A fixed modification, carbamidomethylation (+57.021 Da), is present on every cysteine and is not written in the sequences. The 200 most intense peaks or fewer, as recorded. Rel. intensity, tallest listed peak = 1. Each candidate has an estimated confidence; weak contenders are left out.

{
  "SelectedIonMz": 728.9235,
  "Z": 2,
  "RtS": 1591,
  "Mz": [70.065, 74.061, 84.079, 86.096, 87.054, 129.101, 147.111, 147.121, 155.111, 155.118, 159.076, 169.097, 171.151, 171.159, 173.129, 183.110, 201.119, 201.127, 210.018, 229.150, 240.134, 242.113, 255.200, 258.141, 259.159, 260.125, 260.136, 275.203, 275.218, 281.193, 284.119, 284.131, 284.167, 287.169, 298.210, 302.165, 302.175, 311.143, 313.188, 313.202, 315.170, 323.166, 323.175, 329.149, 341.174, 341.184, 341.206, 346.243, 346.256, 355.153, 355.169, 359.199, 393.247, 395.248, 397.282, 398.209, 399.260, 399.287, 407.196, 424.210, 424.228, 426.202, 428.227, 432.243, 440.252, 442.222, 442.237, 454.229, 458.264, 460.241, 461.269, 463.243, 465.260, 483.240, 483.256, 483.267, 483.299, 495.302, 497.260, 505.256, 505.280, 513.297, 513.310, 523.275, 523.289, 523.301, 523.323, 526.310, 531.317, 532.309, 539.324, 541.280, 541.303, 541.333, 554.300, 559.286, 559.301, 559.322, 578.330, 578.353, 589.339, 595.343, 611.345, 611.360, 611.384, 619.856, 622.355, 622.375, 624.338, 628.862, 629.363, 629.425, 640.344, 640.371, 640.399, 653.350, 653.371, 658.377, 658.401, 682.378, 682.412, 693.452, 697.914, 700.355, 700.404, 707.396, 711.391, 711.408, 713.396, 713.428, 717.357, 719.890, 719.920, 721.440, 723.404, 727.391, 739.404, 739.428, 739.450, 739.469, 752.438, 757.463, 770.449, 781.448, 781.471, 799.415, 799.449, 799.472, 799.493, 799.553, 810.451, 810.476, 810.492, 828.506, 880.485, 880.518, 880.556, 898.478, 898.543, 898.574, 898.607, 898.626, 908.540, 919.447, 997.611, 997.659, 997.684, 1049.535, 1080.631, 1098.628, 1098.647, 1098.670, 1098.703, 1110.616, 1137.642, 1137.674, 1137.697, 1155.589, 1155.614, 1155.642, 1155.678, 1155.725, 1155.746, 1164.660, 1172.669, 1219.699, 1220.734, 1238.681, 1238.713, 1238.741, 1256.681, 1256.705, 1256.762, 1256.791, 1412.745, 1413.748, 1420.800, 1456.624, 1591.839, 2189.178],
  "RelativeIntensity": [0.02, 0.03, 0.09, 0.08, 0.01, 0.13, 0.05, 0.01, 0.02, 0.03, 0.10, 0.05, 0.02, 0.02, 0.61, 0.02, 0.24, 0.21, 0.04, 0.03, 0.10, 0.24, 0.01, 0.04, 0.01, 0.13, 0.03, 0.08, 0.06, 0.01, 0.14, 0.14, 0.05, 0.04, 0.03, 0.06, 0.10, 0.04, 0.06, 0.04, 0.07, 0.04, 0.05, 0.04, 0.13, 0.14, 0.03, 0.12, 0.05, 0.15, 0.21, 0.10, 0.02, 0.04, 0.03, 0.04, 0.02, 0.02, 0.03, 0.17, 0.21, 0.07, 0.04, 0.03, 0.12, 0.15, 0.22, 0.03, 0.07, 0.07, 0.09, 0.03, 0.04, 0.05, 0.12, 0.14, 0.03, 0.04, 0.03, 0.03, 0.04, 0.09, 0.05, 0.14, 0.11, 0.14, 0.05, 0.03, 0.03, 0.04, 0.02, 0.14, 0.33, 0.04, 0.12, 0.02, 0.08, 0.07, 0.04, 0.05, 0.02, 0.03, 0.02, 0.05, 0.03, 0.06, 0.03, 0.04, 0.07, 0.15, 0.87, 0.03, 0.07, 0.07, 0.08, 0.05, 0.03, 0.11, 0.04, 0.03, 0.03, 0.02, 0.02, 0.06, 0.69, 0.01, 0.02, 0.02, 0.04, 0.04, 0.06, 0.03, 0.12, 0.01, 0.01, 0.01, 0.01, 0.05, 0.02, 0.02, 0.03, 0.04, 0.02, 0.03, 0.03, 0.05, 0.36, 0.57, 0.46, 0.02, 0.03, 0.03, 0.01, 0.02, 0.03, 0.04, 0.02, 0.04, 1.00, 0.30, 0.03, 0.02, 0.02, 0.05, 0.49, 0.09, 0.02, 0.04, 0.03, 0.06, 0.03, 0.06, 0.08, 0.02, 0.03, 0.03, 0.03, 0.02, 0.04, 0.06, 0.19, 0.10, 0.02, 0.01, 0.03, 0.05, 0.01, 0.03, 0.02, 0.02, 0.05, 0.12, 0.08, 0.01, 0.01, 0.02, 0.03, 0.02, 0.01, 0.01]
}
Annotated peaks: 70.065 immonium P, 74.061 immonium T, 86.096 immonium L/I, 129.101 y1-H2O, 147.111 y1, 159.076 internal TG, 169.097 internal AP, 173.129 a2, 183.110 b2-H2O, 201.127 b2, 240.134 internal APA, 242.113 internal TGT-H2O, 260.125 internal TGT, 275.203 y2, 302.175 b3, 341.184 b4-H2O, 346.243 y3, 359.199 b4, 399.260 internal TVVV, 432.243 a5, 442.237 b5-H2O, 460.241 b5, 461.269 y4, 483.256 internal PADAK, 531.317 a6, 532.309 y5, 541.303 b6-H2O, 559.301 b6, 578.330 y12^2+, 611.360 y6-H2O, 619.856 y13-H2O^2+, 628.862 y13^2+, 629.363 y6, 640.371 b7-H2O, 658.377 b7, 682.378 y7-H2O, 700.404 y7, 719.920 precursor-H2O^2+, 739.428 b8-H2O, 781.448 y8-H2O, 799.472 y8, 810.476 b9-H2O, 880.518 y9-H2O, 898.543 y9, 997.611 y10, 1080.631 y11-H2O, 1098.670 y11, 1137.674 y12-H2O, 1155.678 y12, 1238.713 y13-H2O, 1256.705 y13
What it could be:
- SLTGTVVVAPADAKK	firm, 99%
Calculated monoisotopic mass: 1455.8297 Da | Matched intensity: 50% | Cleavages seen: 13 of 14 | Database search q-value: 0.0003 | Observed mass: 1455.832 Da

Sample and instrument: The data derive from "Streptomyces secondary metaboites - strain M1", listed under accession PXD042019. Sample organism: Streptomyces globisporus. The sample: strain: M1 (rhizosphere isolate); material: mycelium (intracellular proteins); time: 3 days; extract: tryptic/Lys-C peptides of TCA-precipitated protein. The protease used was trypsin. Acquisition instrument: TripleTOF 5600.